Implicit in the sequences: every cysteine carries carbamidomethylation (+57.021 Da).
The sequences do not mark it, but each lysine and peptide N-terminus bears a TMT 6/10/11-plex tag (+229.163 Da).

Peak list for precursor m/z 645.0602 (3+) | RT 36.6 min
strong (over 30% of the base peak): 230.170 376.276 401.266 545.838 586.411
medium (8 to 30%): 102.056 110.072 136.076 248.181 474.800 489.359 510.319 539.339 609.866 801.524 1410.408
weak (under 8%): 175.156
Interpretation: KVDFAAAGEPLK
Estimated probability: 0.99
Elemental formula: C81[13C]12H152N17[15N]3O23; Theoretical neutral mass: 1932.1653 Da; Mass error: -3.4 ppm; Backbone bonds with an ion: 8 of 11; Source protein: Cytochrome b-c1 complex subunit 2, mitochondrial (uqcrc2b, Q6IQ59); Protein positions: 22-33; Residues the ladder does not order: K1-D3, A7-G8
Fragment assignments: 102.056 -> E immonium, 230.170 -> intact tag, 376.276 -> y1, 401.266 -> b3^2, 474.800 -> b4^2, 489.359 -> y2, 510.319 -> b5^2, 545.838 -> b6^2, 586.411 -> y3, 609.866 -> b8^2, 801.524 -> b3

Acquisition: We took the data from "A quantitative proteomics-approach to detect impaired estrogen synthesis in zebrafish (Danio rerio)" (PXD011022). This one is from Danio rerio. The sample: material: liver; time: 21 days exposure. Digestion was done with trypsin. What were the spectra measured on? Q Exactive.